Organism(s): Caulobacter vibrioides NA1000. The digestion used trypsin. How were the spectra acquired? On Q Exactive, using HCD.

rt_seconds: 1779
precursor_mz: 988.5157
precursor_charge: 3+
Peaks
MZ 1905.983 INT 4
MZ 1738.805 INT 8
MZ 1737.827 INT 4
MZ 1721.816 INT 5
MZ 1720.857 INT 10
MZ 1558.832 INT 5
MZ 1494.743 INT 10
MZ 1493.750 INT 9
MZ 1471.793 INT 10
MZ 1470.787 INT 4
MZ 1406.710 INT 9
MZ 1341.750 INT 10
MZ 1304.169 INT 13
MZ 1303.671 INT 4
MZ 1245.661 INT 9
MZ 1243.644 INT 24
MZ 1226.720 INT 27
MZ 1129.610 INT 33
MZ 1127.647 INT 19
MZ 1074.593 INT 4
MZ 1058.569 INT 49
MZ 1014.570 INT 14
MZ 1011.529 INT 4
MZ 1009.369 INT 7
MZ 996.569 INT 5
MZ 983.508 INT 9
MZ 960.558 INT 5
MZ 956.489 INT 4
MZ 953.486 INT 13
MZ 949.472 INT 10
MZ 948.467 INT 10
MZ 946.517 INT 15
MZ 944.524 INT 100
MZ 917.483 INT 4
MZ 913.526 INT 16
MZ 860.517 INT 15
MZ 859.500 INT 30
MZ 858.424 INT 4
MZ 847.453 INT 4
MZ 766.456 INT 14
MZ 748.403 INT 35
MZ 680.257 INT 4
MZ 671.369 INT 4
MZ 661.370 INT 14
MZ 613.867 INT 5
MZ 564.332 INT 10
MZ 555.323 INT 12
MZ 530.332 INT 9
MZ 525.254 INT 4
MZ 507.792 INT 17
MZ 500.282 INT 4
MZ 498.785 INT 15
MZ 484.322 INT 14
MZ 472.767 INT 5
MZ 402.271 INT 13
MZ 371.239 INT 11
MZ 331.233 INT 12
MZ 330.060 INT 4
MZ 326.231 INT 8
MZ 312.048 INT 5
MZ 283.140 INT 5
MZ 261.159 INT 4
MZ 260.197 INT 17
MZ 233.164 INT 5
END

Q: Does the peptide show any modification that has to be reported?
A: No modification to report.

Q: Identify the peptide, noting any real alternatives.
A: TIRIPGGAFTLVDESYNANPVSMQAALK
Estimated probability: 99%

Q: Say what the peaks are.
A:
ion	m/z
y2	260.197
internal-ANP	283.140
y3	331.233
b3	371.239
y4	402.271
y9^2	472.767
b4	484.322
b10-H2O^2	498.785
b10^2	507.792
y5	530.332
b11-H2O^2	555.323
b11^2	564.332
b12^2	613.867
y6	661.370
b13^2	671.369
y7	748.403
b8	766.456
b9	913.526
y9	944.524
b18^2	953.486
b10-H2O	996.569
b10	1014.570
y10	1058.569
b11	1127.647
y11	1129.610
b12	1226.720
y12	1243.644
b13	1341.750
y13	1406.710
b14	1470.787
y14	1493.750
y14 iso1	1494.743
y16	1737.827
b18	1905.983

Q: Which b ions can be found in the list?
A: b3, b4, b8, b9, b10, b11, b12, b13, b14 and b18.

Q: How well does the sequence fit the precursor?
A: Calculated m/z 988.5147 implies an error of +1.0 ppm.